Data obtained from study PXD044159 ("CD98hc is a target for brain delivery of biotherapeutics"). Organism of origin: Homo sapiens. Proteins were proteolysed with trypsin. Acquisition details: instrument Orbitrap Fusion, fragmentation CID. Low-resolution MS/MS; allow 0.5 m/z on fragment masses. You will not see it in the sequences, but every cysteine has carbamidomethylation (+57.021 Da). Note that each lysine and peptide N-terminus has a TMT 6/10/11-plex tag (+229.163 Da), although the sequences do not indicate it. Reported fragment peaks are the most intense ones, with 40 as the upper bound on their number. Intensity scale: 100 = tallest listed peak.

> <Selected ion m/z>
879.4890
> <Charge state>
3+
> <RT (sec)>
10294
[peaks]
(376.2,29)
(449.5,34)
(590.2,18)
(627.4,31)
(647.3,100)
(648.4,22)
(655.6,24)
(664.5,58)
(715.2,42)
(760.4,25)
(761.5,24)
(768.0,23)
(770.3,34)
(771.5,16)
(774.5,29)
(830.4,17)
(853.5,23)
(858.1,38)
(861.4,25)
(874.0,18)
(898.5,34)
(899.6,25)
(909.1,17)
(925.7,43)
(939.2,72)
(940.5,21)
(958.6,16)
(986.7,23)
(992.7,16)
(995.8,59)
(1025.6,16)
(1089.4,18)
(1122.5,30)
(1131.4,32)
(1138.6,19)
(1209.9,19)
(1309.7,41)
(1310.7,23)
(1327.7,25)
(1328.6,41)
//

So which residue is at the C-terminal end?
The residue is lysine (K).

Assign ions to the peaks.
376.2 -> y1; 590.2 -> y3; 647.3 -> y4; 760.4 -> y5; 449.5 -> y6++; 1327.7 -> y10; 664.5 -> y10++; 715.2 -> y11++; 770.3 -> b5; 898.5 -> b6; 1309.7 -> b9; 939.2 -> b14++; 995.8 -> b15++; 1131.4 -> b18++; 986.7 -> b15-H2O++; 655.6 -> b9++ or y10-H2O++; 648.4 -> y4 isotope; 771.5 -> b5 isotope; 899.6 -> b6 isotope; 1310.7 -> b9 isotope

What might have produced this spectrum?
DVNIVQFYTPFGEHLGTLK [almost certain]

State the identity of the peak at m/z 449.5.
Assignment for m/z 449.5: y6++, i.e. the last 6 residues (HLGTLK), charge 2+.

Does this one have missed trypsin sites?
No site was missed.

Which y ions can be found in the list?
y1, y3, y4, y5, y6, y10 and y11.